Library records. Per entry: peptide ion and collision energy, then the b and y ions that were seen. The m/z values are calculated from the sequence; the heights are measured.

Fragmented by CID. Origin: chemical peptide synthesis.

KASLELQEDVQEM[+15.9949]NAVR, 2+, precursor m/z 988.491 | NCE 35
moz 1206.542 y 999 id y10
moz 962.472 y 912 id y8
moz 1014.510 y 878 id b9
moz 1077.499 y 814 id y9
moz 1334.600 y 777 id y11
moz 863.404 y 764 id y7
moz 1447.685 y 714 id y12
moz 899.483 y 575 id b8
moz 1113.579 y 497 id b10
moz 735.345 y 428 id y6
moz 770.441 y 353 id b7
moz 642.382 y 336 id b6
moz 1370.680 y 307 id b12
moz 1241.637 y 288 id b11
moz 606.303 y 273 id y5
moz 1576.727 y 264 id y13
moz 924.444 y 260 id y16 2+
moz 529.298 y 206 id b5
moz 1801.864 y 167 id b16
moz 459.267 y 161 id y4
moz 1776.843 y 95 id y15
moz 1689.811 y 92 id y14
moz 845.409 y 91 id y14 2+
moz 400.255 y 63 id b4
moz 345.224 y 61 id y3
moz 1517.715 y 53 id b13
moz 1631.758 y 47 id b14
moz 1847.880 y 46 id y16
moz 1702.795 y 42 id b15
moz 724.346 y 40 id y12 2+
moz 888.925 y 32 id y15 2+
moz 851.901 y 32 id b15 2+
moz 901.435 y 30 id b16 2+
moz 287.171 y 14 id b3
moz 667.804 y 11 id y11 2+
moz 816.383 y 10 id b14 2+
moz 759.361 y 10 id b13 2+
moz 539.253 y 10 id y9 2+
moz 557.293 y 8 id b10 2+
moz 621.322 y 6 id b11 2+
moz 450.245 y 6 id b8 2+

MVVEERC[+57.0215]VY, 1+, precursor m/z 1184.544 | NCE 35
moz 726.324 y 999 id y5
moz 744.371 y 462 id b6
moz 597.281 y 438 id y4
moz 904.402 y 269 id b7
moz 1003.470 y 232 id b8
moz 855.367 y 58 id y6
moz 588.270 y 47 id b5
moz 954.435 y 39 id y7
moz 459.227 y 35 id b4
moz 1053.503 y 26 id y8
moz 441.180 y 20 id y3
moz 330.185 y 3 id b3

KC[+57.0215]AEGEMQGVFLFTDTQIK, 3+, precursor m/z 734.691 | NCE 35
moz 675.813 y 999 id b12 2+
moz 852.446 y 781 id y7
moz 1028.479 y 644 id b18 2+
moz 705.378 y 477 id y6
moz 799.871 y 378 id b14 2+
moz 619.271 y 343 id b11 2+
moz 604.330 y 321 id y5
moz 971.937 y 278 id b17 2+
moz 965.530 y 259 id y8
moz 857.384 y 207 id b15 2+
moz 857.429 y 207 id y15 2+
moz 1112.599 y 205 id y9
moz 545.736 y 175 id b10 2+
moz 749.347 y 170 id b13 2+
moz 489.213 y 169 id b4
moz 489.303 y 169 id y4
moz 546.234 y 142 id b5
moz 1090.466 y 138 id b10
moz 556.803 y 125 id y9 2+
moz 806.317 y 100 id b7
moz 606.337 y 94 id y10 2+
moz 907.908 y 74 id b16 2+
moz 388.255 y 62 id y3
moz 260.197 y 61 id y2
moz 934.376 y 57 id b8
moz 764.397 y 56 id y13 2+
moz 828.919 y 49 id y14 2+
moz 991.397 y 45 id b9
moz 338.142 y 44 id b6 2+
moz 483.269 y 40 id y8 2+
moz 1237.534 y 39 id b11
moz 360.170 y 35 id b3
moz 496.202 y 30 id b9 2+
moz 1350.618 y 25 id b12
moz 426.727 y 24 id y7 2+
moz 467.691 y 23 id b8 2+
moz 1037.485 y 21 id y18 2+
moz 634.848 y 18 id y11 2+
moz 1268.688 y 18 id y11
moz 289.133 y 10 id b2
moz 1211.667 y 10 id y10
moz 353.193 y 9 id y6 2+
moz 1396.747 y 2 id y12
moz 245.110 y 2 id b4 2+
moz 245.155 y 2 id y4 2+
moz 1497.687 y 1 id b13